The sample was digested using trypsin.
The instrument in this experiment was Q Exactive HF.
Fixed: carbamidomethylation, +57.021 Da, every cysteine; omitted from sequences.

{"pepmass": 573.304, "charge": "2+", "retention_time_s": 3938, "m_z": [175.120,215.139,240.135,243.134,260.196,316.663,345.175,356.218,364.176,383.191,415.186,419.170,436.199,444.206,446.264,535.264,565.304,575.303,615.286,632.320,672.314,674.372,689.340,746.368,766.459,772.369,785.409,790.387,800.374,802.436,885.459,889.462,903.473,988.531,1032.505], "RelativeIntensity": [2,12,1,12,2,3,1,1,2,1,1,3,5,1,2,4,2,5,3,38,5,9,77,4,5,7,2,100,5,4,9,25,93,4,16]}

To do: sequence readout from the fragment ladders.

The precursor at m/z 573.304, charge 2+, has a neutral mass of 1144.593 Da.

Stepping through the y ions from the C-terminus, beginning from water plus a proton (19.018):
y1 175.120: +156.102 = R
y3 436.199: +261.079 = tentatively C(+57.02) + T, or M(+15.99) + N, order unknown
y4 535.264: +99.065 = V
y5 632.320: +97.056 = P
y6 689.340: +57.020 = G
y7 790.387: +101.047 = T
y8 903.473: +113.086 = L/I
y9 1032.505: +129.032 = E
Remaining mass between the last y ion and MH+: 113.10 = L/I

Start at 1.007 (a proton) and follow the b series from the N-terminus:
b2 243.134: +242.127 = tentatively E + L/I, or K + N, order unknown
b3 356.218: +113.084 = L/I

So far the sequence reads LELTGPV<gap 261.079>R, with masses in place of the unread parts. L is written for L/I.

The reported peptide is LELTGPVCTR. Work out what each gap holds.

The gap of 261.079 is C[Carbamidomethyl]T, calculated 261.078.
The whole peptide comes to 1144.591 Da, against 1144.593 measured.

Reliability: almost certain, 99%
Identified fragments: {"175.120": "y1", "215.139": "a2", "243.134": "b2", "316.663": "y5++", "345.175": "y6++", "356.218": "b3", "419.170": "y3-NH3", "436.199": "y3", "535.264": "y4", "615.286": "y5-NH3", "632.320": "y5", "672.314": "y6-NH3", "689.340": "y6", "772.369": "y7-H2O", "790.387": "y7", "885.459": "y8-H2O", "903.473": "y8", "1032.505": "y9"}
Probable second peptide in the scan: ASVSQVEADLK/2 at m/z 573.81, with y2 260.196, y4 446.264, y5 575.303, y6 674.372, y7 802.436, y8 889.462, y9 988.531